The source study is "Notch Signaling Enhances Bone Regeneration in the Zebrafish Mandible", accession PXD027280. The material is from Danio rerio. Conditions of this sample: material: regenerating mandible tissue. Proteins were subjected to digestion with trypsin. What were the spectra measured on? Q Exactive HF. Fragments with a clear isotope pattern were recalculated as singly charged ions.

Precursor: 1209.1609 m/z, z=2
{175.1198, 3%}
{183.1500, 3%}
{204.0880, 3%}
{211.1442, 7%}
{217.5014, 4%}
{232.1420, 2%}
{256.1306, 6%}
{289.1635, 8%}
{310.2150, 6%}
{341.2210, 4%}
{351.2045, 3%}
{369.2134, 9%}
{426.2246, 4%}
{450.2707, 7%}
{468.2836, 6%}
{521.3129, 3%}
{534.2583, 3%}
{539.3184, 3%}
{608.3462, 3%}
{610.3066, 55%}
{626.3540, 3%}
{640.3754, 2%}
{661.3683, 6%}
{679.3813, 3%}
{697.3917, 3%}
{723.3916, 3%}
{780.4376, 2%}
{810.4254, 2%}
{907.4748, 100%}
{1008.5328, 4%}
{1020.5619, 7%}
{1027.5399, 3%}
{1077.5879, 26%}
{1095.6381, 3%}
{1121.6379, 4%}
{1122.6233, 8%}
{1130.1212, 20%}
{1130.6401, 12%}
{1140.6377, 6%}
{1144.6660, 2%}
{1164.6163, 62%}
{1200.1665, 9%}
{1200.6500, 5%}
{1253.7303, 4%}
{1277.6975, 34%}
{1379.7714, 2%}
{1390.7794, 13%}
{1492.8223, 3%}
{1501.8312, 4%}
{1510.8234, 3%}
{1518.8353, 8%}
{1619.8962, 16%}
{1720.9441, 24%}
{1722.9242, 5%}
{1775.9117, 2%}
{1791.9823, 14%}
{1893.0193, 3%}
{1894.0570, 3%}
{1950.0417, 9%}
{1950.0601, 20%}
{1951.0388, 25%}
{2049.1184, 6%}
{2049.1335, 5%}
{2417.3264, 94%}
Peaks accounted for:
m/z 175.1198: y1
m/z 183.1500: int(PL-CO)
m/z 211.1442: int(PL)
m/z 232.1420: y2
m/z 256.1306: b3
m/z 289.1635: y3
m/z 310.2150: int(PLV)
m/z 341.2210: a4
m/z 351.2045: b4-H2O
m/z 369.2134: b4
m/z 426.2246: y4
m/z 450.2707: b5-H2O
m/z 468.2836: b5
m/z 539.3184: int(PLVGTA)
m/z 608.3462: b7-H2O
m/z 610.3066: y6
m/z 626.3540: b7
m/z 679.3813: b8-H2O
m/z 697.3917: b8
m/z 723.3916: y7
m/z 780.4376: b9-H2O
m/z 810.4254: y8
m/z 907.4748: y9
m/z 1020.5619: y10
m/z 1027.5399: b11
m/z 1077.5879: y11
m/z 1122.6233: b12-H2O
m/z 1130.1212: y23++
m/z 1140.6377: b12
m/z 1164.6163: y12
m/z 1200.1665: precursor-H2O++
m/z 1200.6500: precursor-NH3++
m/z 1253.7303: b13
m/z 1277.6975: y13
m/z 1379.7714: b15-H2O
m/z 1390.7794: y14
m/z 1492.8223: b16-H2O
m/z 1501.8312: y15-NH3
m/z 1518.8353: y15
m/z 1619.8962: y16
m/z 1720.9441: y17
m/z 1791.9823: y18
m/z 1893.0193: y19
m/z 1950.0417: y20
m/z 2049.1184: y21
m/z 2417.3264: precursor
Rank 1: SAPLVGTATTQLISGLPSLPSHGGR
Est. probability: 99%
Calculated mass: 2416.3074 Da
Matched intensity: 85%
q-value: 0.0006
Source protein: Fibronectin (fn1b, A2CEW3)
Taxon: Danio rerio
Precursor neutral mass: 2416.307 Da